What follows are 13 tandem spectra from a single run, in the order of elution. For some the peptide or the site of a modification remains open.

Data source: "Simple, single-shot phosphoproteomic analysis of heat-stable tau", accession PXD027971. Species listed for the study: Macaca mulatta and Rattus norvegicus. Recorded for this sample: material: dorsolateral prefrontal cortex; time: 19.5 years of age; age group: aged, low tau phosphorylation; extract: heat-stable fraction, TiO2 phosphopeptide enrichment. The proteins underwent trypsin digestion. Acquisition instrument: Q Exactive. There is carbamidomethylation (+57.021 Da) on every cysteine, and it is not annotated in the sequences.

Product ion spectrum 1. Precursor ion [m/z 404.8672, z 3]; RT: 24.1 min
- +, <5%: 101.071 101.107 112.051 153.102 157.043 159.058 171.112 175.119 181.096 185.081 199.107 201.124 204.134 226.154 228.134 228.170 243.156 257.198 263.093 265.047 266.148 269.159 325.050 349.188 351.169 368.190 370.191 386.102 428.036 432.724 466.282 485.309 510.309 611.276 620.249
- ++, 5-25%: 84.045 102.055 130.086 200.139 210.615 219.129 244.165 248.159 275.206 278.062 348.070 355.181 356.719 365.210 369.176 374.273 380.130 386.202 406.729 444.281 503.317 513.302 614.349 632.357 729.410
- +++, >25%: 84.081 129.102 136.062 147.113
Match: KSST[+79.9663]PEEVKK (confidence 0.80) / KSS[+79.9663]TPEEVKK (confidence 0.10) / KS[+79.9663]STPEEVKK (confidence 0.10)
Same sequence; the site is what is uncertain.
Assigned peaks (first sequence):
* 147.11 = y1+
* 275.21 = y2+
* 374.27 = y3+
* 503.32 = y4+
* 632.36 = y5+
* 729.41 = y6+
* 365.21 = y6++
* 129.10 = y1-H2O+
* 130.09 = y1-NH3+
* 485.31 = y4-H2O+
* 243.16 = y4-H2O++
* 614.35 = y5-H2O+
* 406.73 = y7-H3PO4++
* 199.11 = b2-NH3+
* 386.20 = b4-H3PO4+
* 101.11 = a1+
* 84.05 = imm(E-H2O)
* 84.08 = imm(K-NH3)
* 102.06 = imm(E)

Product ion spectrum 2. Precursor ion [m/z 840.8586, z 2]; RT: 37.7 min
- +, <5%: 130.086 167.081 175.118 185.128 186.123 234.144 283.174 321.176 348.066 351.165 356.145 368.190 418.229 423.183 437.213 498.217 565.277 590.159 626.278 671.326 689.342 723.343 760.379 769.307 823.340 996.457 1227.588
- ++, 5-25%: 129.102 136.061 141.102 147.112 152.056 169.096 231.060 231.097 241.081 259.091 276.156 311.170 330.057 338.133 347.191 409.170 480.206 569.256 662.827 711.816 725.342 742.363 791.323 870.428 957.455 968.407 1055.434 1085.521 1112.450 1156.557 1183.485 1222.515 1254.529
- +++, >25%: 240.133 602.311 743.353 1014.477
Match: EEPAAAGSGAAS[+79.9663]PSAAEK (confidence 0.99)
Calculated mass: 1679.7040 Da
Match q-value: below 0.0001
Protein: Myristoylated alanine-rich C-kinase substrate (MARCKS, A0A1D5Q102)
Taxon: Macaca mulatta
Assigned peaks:
* 147.11 = y1+
* 276.16 = y2+
* 347.19 = y3+
* 418.23 = y4+
* 602.31 = y6+
* 769.31 = y7+
* 968.41 = y10+
* 1055.43 = y11+
* 1112.45 = y12+
* 1183.49 = y13+
* 1254.53 = y14+
* 711.82 = y16++
* 259.09 = b2+
* 356.15 = b3+
* 498.22 = b5+
* 569.26 = b6+
* 626.28 = b7+
* 129.10 = y1-H2O+
* 130.09 = y1-NH3+
* 671.33 = y7-H3PO4+
* 742.36 = y8-H3PO4+
* 870.43 = y10-H3PO4+
* 957.46 = y11-H3PO4+
* 1014.48 = y12-H3PO4+
* 1085.52 = y13-H3PO4+
* 1156.56 = y14-H3PO4+
* 1227.59 = y15-H3PO4+
* 662.83 = y16-H3PO4++
* 241.08 = b2-H2O+
* 338.13 = b3-H2O+
* 409.17 = b4-H2O+
* 480.21 = b5-H2O+
* 231.10 = a2+
* 141.10 = int. PA-CO
* 169.10 = int. PA
* 240.13 = int. PAA
* 311.17 = int. PAAA
* 368.19 = int. PAAAG

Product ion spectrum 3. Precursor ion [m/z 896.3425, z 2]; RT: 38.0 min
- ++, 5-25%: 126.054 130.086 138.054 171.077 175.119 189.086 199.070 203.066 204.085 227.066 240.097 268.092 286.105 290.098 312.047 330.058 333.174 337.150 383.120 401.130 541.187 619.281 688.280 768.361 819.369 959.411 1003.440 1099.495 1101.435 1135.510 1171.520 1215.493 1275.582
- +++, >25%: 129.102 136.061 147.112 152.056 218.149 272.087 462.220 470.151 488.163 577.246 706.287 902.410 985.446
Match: ESSDSANTT[+79.9663]IEDEDAK (confidence 0.75) / ESSDSANT[+79.9663]TIEDEDAK (confidence 0.20)
Same sequence; the site is what is uncertain.
Assigned peaks (first sequence):
* 147.11 = y1+
* 218.15 = y2+
* 333.17 = y3+
* 462.22 = y4+
* 577.25 = y5+
* 706.29 = y6+
* 819.37 = y7+
* 1101.44 = y9+
* 129.10 = y1-H2O+
* 130.09 = y1-NH3+
* 688.28 = y6-H2O+
* 902.41 = y8-H3PO4+
* 1275.58 = y12-H3PO4+
* 199.07 = b2-H2O+
* 286.11 = b3-H2O+
* 401.13 = b4-H2O+
* 488.16 = b5-H2O+
* 189.09 = a2+
* 203.07 = int. SD
* 272.09 = int. SSD-H2O
* 290.10 = int. SSD

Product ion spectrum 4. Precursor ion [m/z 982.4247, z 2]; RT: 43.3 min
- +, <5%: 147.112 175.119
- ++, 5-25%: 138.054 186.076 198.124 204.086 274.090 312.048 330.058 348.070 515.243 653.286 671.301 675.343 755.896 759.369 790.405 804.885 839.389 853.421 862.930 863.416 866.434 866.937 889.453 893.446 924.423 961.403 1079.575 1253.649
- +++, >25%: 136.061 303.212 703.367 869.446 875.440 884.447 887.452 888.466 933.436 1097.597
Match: TSS[+79.9663]KESS[+79.9663]PIPSPTSDRK (confidence 0.70) / TSS[+79.9663]KES[+79.9663]SPIPSPTSDRK (confidence 0.20) / T[+79.9663]SSKESS[+79.9663]PIPSPTSDRK (confidence 0.05)
Same sequence; the site is what is uncertain.
Assigned peaks (first sequence):
* 147.11 = y1+
* 303.21 = y2+
* 703.37 = y6+
* 790.41 = y7+
* 887.45 = y8+
* 1097.60 = y10+
* 804.89 = y14++
* 869.45 = y8-H2O+
* 1079.58 = y10-H2O+
* 1253.65 = y12-H3PO4+
* 755.90 = y14-H3PO4++
* 839.39 = y15-H3PO4++
* 515.24 = b5-H3PO4+
* 933.44 = parent-H3PO4++

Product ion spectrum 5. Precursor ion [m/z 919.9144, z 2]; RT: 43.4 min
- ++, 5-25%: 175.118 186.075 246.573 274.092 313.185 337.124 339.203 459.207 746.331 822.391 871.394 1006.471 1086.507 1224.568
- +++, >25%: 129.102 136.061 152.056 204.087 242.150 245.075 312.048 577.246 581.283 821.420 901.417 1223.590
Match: VAAAAAGSGPSPPGS[+79.9663]PGHDR (confidence 0.55) / VAAAAAGS[+79.9663]GPSPPGSPGHDR (confidence 0.25) / VAAAAAGSGPS[+79.9663]PPGSPGHDR (confidence 0.05)
Same sequence; the site is what is uncertain.
Protein: Phosphatidylinositol 4-kinase type 2 (PI4K2A, A0A1D5QJT5)
Taxon: Macaca mulatta
Assigned peaks (first sequence):
* 175.12 = y1+
* 581.28 = y5+
* 242.15 = b3+
* 313.19 = b4+
* 901.42 = y9-H3PO4+

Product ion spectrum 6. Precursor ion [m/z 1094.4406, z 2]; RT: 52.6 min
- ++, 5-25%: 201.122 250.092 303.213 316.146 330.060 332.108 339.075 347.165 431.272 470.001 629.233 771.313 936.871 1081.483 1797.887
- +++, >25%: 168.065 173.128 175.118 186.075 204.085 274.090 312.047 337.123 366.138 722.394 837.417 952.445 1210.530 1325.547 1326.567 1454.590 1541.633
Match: SLDSDESEDEEDDYQQKR (confidence 0.99)
Calculated mass: 2186.8724 Da
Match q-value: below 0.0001
Protein: PDGFA associated protein 1 (PDAP1, F7BKG0)
Taxon: Macaca mulatta
Assigned peaks:
* 175.12 = y1+
* 303.21 = y2+
* 431.27 = y3+
* 722.39 = y5+
* 837.42 = y6+
* 952.45 = y7+
* 1081.48 = y8+
* 1210.53 = y9+
* 1325.55 = y10+
* 1454.59 = y11+
* 1541.63 = y12+
* 771.31 = y12++
* 936.87 = y15++
* 201.12 = b2+
* 316.15 = b3+
* 629.23 = b6-H2O+
* 173.13 = a2+
* 332.11 = int. SDE

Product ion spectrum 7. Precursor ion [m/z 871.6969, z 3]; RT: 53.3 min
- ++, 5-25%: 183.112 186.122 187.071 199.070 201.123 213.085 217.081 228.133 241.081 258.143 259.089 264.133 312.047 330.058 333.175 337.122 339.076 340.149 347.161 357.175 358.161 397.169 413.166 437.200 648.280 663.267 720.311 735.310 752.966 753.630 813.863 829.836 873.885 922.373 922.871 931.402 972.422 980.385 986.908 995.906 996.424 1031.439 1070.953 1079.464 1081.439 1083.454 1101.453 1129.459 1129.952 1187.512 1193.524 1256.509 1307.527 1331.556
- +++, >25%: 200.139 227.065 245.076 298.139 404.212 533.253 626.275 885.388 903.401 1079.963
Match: EDLPAENGETKTEES[+79.9663]PASDEAGEK (confidence 0.98)
Calculated mass: 2612.0651 Da
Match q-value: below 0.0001
Protein: High mobility group nucleosome binding domain 1 (HMGN1, A0A1D5RJ15)
Taxon: Macaca mulatta
Assigned peaks:
* 333.18 = y3+
* 404.21 = y4+
* 533.25 = y5+
* 648.28 = y6+
* 735.31 = y7+
* 903.40 = y9+
* 829.84 = y15++
* 922.87 = y17++
* 245.08 = b2+
* 358.16 = b3+
* 258.14 = y2-H2O+
* 885.39 = y9-H2O+
* 972.42 = y10-H3PO4+
* 1331.56 = y13-H3PO4+
* 873.89 = y17-H3PO4++
* 1079.46 = y21-H3PO4++
* 1193.52 = y23-H3PO4++
* 227.07 = b2-H2O+
* 340.15 = b3-H2O+
* 437.20 = b4-H2O+
* 217.08 = a2+
* 187.07 = int. GE
* 241.08 = int. EE-H2O
* 259.09 = int. EE
* 298.14 = int. PAE

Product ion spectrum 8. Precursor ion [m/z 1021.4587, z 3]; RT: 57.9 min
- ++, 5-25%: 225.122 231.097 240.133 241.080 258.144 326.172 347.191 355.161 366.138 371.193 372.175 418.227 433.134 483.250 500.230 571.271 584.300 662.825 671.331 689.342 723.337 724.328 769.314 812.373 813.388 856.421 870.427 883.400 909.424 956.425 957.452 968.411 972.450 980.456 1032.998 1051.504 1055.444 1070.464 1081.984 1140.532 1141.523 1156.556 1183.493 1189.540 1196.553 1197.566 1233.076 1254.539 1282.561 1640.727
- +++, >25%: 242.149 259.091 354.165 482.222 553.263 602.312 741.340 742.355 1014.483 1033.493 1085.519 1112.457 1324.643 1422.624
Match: EELQANGSAPAADKEEPAAAGSGAAS[+79.9663]PSAAEK (confidence 0.99)
Calculated mass: 3061.3513 Da
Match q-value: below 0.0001
Protein: Myristoylated alanine-rich C-kinase substrate (MARCKS, A0A1D5Q102)
Taxon: Macaca mulatta
Assigned peaks:
* 347.19 = y3+
* 418.23 = y4+
* 602.31 = y6+
* 769.31 = y7+
* 968.41 = y10+
* 1055.44 = y11+
* 1112.46 = y12+
* 1183.49 = y13+
* 1422.62 = y16+
* 1081.98 = y23++
* 1189.54 = y26++
* 259.09 = b2+
* 372.18 = b3+
* 500.23 = b4+
* 571.27 = b5+
* 1254.54 = b13+
* 1640.73 = b16+
* 258.14 = y2-H2O+
* 584.30 = y6-H2O+
* 671.33 = y7-H3PO4+
* 870.43 = y10-H3PO4+
* 957.45 = y11-H3PO4+
* 1014.48 = y12-H3PO4+
* 1085.52 = y13-H3PO4+
* 1156.56 = y14-H3PO4+
* 1324.64 = y16-H3PO4+
* 662.83 = y16-H3PO4++
* 1033.00 = y23-H3PO4++
* 1140.53 = y26-H3PO4++
* 1197.57 = y27-H3PO4++
* 1233.08 = y28-H3PO4++
* 241.08 = b2-H2O+
* 354.17 = b3-H2O+
* 482.22 = b4-H2O+
* 553.26 = b5-H2O+
* 724.33 = b7-H2O+
* 812.37 = b16-NH3++
* 231.10 = a2+
* 240.13 = int. APA
* 242.15 = int. LQ
* 355.16 = int. PAAD
* 371.19 = int. ELQ
* 1033.49 = y23-H3PO4++ isotope

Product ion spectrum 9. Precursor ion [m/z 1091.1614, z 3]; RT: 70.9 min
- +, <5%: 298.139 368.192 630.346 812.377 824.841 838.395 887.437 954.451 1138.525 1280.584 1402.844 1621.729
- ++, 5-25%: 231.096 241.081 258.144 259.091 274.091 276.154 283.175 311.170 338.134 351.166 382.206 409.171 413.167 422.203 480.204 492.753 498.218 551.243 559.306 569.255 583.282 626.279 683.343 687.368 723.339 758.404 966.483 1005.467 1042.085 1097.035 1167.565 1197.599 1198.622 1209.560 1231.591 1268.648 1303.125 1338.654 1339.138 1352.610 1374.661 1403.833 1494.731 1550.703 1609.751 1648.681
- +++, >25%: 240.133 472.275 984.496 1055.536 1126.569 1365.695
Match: EEPAAAGSGAAS[+79.9663]PSAAEKDEPAAAAPEAGASPVEK (confidence 0.85) / EEPAAAGS[+79.9663]GAASPSAAEKDEPAAAAPEAGASPVEK (confidence 0.10)
Same sequence; the site is what is uncertain.
Calculated mass: 3270.4565 Da
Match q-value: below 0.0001
Protein: Myristoylated alanine-rich C-kinase substrate (MARCKS, A0A1D5Q102)
Taxon: Macaca mulatta
Assigned peaks (first sequence):
* 276.15 = y2+
* 472.28 = y4+
* 559.31 = y5+
* 630.35 = y6+
* 687.37 = y7+
* 758.40 = y8+
* 887.44 = y9+
* 984.50 = y10+
* 492.75 = y10++
* 1055.54 = y11+
* 1126.57 = y12+
* 1197.60 = y13+
* 1268.65 = y14+
* 1365.70 = y15+
* 683.34 = y15++
* 1494.73 = y16+
* 1609.75 = y17+
* 1097.04 = y23++
* 259.09 = b2+
* 498.22 = b5+
* 569.26 = b6+
* 626.28 = b7+
* 258.14 = y2-H2O+
* 966.48 = y10-H2O+
* 1303.13 = y29-H3PO4++
* 1338.65 = y30-H3PO4++
* 241.08 = b2-H2O+
* 338.13 = b3-H2O+
* 409.17 = b4-H2O+
* 480.20 = b5-H2O+
* 551.24 = b6-H2O+
* 231.10 = a2+
* 240.13 = int. PAA
* 298.14 = int. EPA
* 311.17 = int. PAAA
* 368.19 = int. PAAAG
* 382.21 = int. PAAAA
* 413.17 = int. DEPA

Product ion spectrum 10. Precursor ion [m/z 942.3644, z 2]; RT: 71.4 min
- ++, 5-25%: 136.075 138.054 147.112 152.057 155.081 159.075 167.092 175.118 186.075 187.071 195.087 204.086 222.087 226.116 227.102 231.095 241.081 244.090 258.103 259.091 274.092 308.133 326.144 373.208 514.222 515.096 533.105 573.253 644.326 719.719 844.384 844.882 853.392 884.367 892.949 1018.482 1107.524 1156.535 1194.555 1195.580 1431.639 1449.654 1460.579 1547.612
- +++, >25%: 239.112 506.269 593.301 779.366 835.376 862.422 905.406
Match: THSTSSS[+79.9663]IGS[+79.9663]GESPFSR (confidence 0.45) / THSTSS[+79.9663]SIGS[+79.9663]GESPFSR (confidence 0.45)
Same sequence; the site is what is uncertain.
Assigned peaks (first sequence):
* 175.12 = y1+
* 506.27 = y4+
* 593.30 = y5+
* 779.37 = y7+
* 239.11 = b2+
* 326.14 = b3+
* 514.22 = b5+
* 905.41 = y9-H3PO4+
* 1018.48 = y10-H3PO4+
* 308.13 = b3-H2O+

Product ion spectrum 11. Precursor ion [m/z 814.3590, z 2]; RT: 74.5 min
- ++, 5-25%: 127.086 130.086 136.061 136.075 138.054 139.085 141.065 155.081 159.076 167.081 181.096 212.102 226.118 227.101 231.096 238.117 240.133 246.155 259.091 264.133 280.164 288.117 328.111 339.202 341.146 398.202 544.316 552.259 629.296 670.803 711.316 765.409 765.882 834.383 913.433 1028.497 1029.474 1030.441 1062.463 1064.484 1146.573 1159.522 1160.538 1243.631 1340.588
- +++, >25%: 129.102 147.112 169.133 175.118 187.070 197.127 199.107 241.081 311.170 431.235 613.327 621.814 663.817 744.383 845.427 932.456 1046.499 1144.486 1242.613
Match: GETPVNSTMS[+79.9663]IGQAR (confidence 0.98)
Calculated mass: 1626.7073 Da
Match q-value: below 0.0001
Assigned peaks:
* 175.12 = y1+
* 246.16 = y2+
* 431.24 = y4+
* 544.32 = y5+
* 711.32 = y6+
* 1030.44 = y9+
* 1144.49 = y10+
* 1340.59 = y12+
* 670.80 = y12++
* 187.07 = b2+
* 288.12 = b3+
* 744.38 = y7-H3PO4+
* 845.43 = y8-H3PO4+
* 932.46 = y9-H3PO4+
* 1046.50 = y10-H3PO4+
* 1242.61 = y12-H3PO4+
* 621.81 = y12-H3PO4++
* 159.08 = a2+
* 311.17 = int. PVN
* 398.20 = int. PVNS

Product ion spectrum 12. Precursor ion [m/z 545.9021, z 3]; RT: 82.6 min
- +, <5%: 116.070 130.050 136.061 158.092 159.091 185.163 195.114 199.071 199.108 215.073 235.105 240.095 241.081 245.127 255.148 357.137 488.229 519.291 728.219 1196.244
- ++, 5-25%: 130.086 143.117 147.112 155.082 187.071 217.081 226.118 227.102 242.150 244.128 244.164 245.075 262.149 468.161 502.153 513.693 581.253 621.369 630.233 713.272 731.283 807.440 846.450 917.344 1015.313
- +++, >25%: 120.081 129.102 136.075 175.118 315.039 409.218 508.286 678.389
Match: DKSDS[+79.9663]DTEGLVFSR (confidence 0.50) / DKS[+79.9663]DSDTEGLVFSR (confidence 0.40) / DKSDSDT[+79.9663]EGLVFSR (confidence 0.05)
Same sequence; the site is what is uncertain.
Assigned peaks (first sequence):
* 175.12 = y1+
* 262.15 = y2+
* 409.22 = y3+
* 508.29 = y4+
* 621.37 = y5+
* 678.39 = y6+
* 807.44 = y7+
* 244.13 = b2+
* 728.22 = b6+
* 1015.31 = b9+
* 731.28 = b13++
* 158.09 = y1-NH3+
* 245.13 = y2-NH3+
* 226.12 = b2-H2O+
* 227.10 = b2-NH3+
* 630.23 = b6-H3PO4+
* 917.34 = b9-H3PO4+
* 187.07 = int. EG
* 199.07 = int. DT-H2O
* 217.08 = int. DT
* 235.11 = int. FS
* 120.08 = imm(F)

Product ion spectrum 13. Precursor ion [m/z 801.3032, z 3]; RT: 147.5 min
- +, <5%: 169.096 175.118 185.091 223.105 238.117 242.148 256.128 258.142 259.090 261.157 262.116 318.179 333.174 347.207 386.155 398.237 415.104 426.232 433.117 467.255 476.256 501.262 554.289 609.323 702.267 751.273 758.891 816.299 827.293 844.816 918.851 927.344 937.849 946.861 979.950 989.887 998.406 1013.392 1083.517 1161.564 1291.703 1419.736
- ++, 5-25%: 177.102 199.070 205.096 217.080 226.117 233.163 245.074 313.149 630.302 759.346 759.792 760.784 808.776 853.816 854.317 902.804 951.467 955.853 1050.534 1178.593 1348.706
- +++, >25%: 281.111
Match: DEKKEESEES[+79.9663]DDDMGFGLFD (confidence 0.65) / DEKKEES[+79.9663]EESDDDMGFGLFD (confidence 0.30)
Same sequence; the site is what is uncertain.
Assigned peaks (first sequence):
* 281.11 = y2+
* 245.07 = b2+
* 501.26 = b4+
* 630.30 = b5+
* 759.35 = b6+
* 808.78 = b13++
* 902.80 = b15++
* 702.27 = b12-H3PO4++
* 759.79 = b13-H3PO4++
* 853.82 = b15-H3PO4++
* 927.34 = b16-H3PO4++
* 955.85 = b17-H3PO4++
* 217.08 = a2+
* 177.10 = int. GF-CO
* 205.10 = int. GF
* 233.16 = int. LF-CO
* 258.14 = int. EK
* 259.09 = int. EE
* 261.16 = int. LF
* 262.12 = int. GFG
* 318.18 = int. FGL
* 854.32 = b15-H3PO4++ isotope